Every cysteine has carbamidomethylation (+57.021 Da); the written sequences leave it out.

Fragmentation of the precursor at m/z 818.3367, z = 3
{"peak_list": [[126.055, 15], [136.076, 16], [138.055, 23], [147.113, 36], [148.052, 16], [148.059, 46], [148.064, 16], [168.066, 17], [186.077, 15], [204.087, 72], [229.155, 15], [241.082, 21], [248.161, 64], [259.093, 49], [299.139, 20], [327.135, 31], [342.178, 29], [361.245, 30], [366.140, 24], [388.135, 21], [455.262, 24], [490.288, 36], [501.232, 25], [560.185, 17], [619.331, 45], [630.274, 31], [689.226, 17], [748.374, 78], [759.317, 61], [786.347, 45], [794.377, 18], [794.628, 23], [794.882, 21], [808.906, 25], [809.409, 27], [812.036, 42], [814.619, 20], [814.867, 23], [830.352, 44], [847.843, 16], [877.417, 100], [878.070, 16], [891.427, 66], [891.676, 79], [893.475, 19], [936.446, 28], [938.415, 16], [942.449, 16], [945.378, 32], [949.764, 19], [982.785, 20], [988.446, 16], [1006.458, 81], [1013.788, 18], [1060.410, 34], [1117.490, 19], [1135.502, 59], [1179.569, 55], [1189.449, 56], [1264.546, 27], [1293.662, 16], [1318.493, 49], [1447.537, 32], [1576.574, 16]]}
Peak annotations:
y1	147.11
y2	248.16
y3	361.25
y4	490.29
y5	619.33
y6	748.37
y7	877.42
y8	1006.46
y9	1135.50
y10	1264.55
y14^2+	847.84
b5	501.23
b6	630.27
b7	759.32
b8	830.35
b9	945.38
b10	1060.41
b11	1189.45
b12	1318.49
b13	1447.54
b14	1576.57
y8-18	988.45
y9-18	1117.49
int. EE-18	241.08
int. EE	259.09
int. EEE	388.14
Assignment: ISDGQEEADDEEEEEEEEITK, 0.99
Chemical formula: C97H149N23O51
Calculated mass: 2451.9773 Da
Error: +4.5 ppm
Explained intensity: 51%
Cleavages seen: 16 of 20
Protein: Protein canopy homolog 4 (Cnpy4, Q8BQ47)
Location: 213-233
Neutral mass: 2451.988 Da
Order not shown by the fragments: I1-Q5
Further peaks fit a co-eluting peptide: VNQIGSVTESIQACK/2 at m/z 817.42, with b3 342.18, b4 455.26, y8 936.45, y11 1179.57

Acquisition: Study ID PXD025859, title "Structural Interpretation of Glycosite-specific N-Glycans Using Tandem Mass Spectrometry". Recorded for this sample: organism: Mus musculus; material: brain; treatment: untreated; extract: MAX glycopeptide enrichment. Cleavage enzyme: trypsin. Data were collected with HCD fragmentation on Orbitrap Fusion Lumos.